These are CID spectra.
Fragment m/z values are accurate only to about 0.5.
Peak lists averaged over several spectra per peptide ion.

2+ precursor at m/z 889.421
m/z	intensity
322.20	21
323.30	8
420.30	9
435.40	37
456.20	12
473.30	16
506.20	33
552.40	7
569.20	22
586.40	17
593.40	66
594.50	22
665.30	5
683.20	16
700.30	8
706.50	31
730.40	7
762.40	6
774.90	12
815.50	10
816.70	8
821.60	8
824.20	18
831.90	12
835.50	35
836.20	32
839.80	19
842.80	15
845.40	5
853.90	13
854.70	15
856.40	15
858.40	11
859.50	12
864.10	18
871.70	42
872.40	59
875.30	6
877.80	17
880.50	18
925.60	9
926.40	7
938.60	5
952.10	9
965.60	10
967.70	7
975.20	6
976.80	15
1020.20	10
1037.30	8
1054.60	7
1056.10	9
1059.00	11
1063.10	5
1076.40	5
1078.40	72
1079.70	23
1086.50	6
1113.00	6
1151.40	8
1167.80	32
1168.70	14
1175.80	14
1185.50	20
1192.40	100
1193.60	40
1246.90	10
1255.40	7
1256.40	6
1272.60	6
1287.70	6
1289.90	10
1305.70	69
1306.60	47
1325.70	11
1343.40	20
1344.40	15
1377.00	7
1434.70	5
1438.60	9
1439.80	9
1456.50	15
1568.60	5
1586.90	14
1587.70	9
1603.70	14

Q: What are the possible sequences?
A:
1) DNDGALNNEELSALFR 99%

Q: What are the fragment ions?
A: 322.20: y2+, 435.40: y3+, 456.20: b5-NH3+, 473.30: b5+, 506.20: y4+, 569.20: b6-NH3+, 586.40: b6+, 593.40: y5+, 594.50: y5+ M+1, 683.20: b7-NH3+, 700.30: b7+, 706.50: y6+, 774.90: y14++, 831.90: y15++, 835.50: y7+, 880.50: p-H2O++, 1054.60: b10-H2O+, 1078.40: y9+, 1185.50: b11+, 1192.40: y10+, 1193.60: y10+ M+1, 1255.40: b12-NH3+, 1256.40: b12-NH3+ M+1, 1272.60: b12+, 1287.70: y11-H2O+, 1305.70: y11+, 1306.60: y11+ M+1, 1325.70: b13-H2O+, 1343.40: b13+, 1344.40: b13+ M+1, 1438.60: b14-H2O+, 1456.50: b14+, 1603.70: b15+

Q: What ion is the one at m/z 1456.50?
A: Peak at m/z 1456.50, assigned b14+: the first 14 residues (DNDGALNNEELSAL), charge 1+.

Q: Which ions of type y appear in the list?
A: y2, y3, y4, y5, y6, y7, y9, y10, y11, y14 and y15.

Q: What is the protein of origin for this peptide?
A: Mitochondrial Rho GTPase 1 (gem1, O59781), residues 319 to 334.